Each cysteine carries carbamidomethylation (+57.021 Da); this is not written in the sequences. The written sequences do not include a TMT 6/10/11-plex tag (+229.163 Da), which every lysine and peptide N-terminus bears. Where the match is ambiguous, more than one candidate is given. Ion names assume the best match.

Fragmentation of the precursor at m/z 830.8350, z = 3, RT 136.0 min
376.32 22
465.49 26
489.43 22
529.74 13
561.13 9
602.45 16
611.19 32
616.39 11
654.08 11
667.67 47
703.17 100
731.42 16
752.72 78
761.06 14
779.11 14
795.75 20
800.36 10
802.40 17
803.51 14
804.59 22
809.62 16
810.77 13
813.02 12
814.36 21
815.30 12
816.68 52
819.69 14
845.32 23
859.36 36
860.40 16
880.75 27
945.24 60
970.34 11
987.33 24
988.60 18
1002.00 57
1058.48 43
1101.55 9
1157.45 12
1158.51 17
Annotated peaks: 376.32 y1 +K, 489.43 y2 +I, 602.45 y3 +L, 731.42 y4 +E, 802.40 y5 +A, 859.36 y6 +G, 987.33 y7 +Q, 1157.45 y9 +AV, 814.36 b3 +KIN, 465.49 b4++ +D, 611.19 b6++ +QY, 667.67 b7++ +I, 703.17 b8++ +A, 752.72 b9++ +V, 816.68 b10++ +Q, 845.32 b11++ +G, 880.75 b12++ +A, 945.24 b13++ +E, 1002.00 b14++ +L, 1058.48 b15++ +I, 815.30 b3 isotope, 860.40 y6 isotope
Ranked matches: {"KINDQYIAVQGAELIK": 0.99}
PTMs: only the fixed ones | Calculated mass: 2489.4826 Da | Cleavages seen: 12 of 15 | Source protein: Transmembrane protein 168 (TMEM168, Q9H0V1) | Protein positions: 558-573 | Precursor neutral mass: 2489.483 Da | Stretches of unproven order: K1-N3, Q5-Y6

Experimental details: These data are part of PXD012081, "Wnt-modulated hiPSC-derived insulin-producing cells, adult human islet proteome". Sample species: Homo sapiens. Experimental condition: run type: fraction series; material: hiPSC-derived pancreatic endocrine cells and adult pancreatic islets (mixed in TMT pool); extract: basic pH reversed-phase peptide fraction. Digestion enzyme: trypsin. Note that the data were acquired on Orbitrap Fusion with CID fragmentation. Expect fragment mass errors of up to 0.5 m/z.